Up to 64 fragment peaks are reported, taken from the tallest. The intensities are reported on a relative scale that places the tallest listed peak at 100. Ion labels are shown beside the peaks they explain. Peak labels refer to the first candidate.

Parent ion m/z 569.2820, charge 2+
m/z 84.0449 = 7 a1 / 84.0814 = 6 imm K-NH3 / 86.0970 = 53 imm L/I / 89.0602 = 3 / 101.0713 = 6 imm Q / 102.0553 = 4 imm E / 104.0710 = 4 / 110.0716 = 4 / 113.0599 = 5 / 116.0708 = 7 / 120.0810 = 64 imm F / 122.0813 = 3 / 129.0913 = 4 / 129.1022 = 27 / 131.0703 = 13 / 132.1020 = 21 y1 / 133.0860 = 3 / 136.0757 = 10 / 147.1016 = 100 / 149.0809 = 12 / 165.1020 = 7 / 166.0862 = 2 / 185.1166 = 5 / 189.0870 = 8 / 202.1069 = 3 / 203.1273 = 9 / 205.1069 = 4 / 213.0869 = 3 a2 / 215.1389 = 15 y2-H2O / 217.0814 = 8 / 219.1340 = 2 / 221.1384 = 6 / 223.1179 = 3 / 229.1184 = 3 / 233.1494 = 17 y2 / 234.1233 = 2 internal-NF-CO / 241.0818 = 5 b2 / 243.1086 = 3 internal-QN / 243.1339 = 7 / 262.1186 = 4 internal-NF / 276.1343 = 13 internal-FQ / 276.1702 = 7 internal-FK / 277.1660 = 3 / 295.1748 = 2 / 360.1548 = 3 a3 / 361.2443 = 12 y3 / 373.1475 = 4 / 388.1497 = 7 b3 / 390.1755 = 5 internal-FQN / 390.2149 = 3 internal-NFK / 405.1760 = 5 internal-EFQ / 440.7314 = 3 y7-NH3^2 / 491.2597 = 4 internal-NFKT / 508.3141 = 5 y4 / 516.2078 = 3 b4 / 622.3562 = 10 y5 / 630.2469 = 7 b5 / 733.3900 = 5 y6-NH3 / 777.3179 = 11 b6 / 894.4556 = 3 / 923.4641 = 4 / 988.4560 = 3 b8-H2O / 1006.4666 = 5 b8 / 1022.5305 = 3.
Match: (pyro)-QEFQNFKTL [0.99]
Modified residues: cyclisation to pyroglutamate on the N-terminus
Elemental formula: C53H76N12O16
Monoisotopic mass: 1136.5502 Da
Precursor mass error: -0.7 ppm
Intensity explained: 53%
Protein: Centromere-associated protein E (CENPE, Q02224)
Protein positions: 817-825
Organism: Homo sapiens
Measured neutral mass: 1136.549 Da
Stretches of unproven order: Q1-E2

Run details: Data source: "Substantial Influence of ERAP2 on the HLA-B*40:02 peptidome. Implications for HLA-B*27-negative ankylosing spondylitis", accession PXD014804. The biological material was derived from Homo sapiens. Recorded for this sample: strain: HMy2.C1R transfected with HLA-B*40:02; material: B lymphoblastoid cells; extract: HLA class I-bound peptides (W6/32 immunoaffinity, acid elution). Data were acquired on peptides that had not been treated with a protease. Tandem mass spectra were obtained on Q Exactive by means of HCD fragmentation.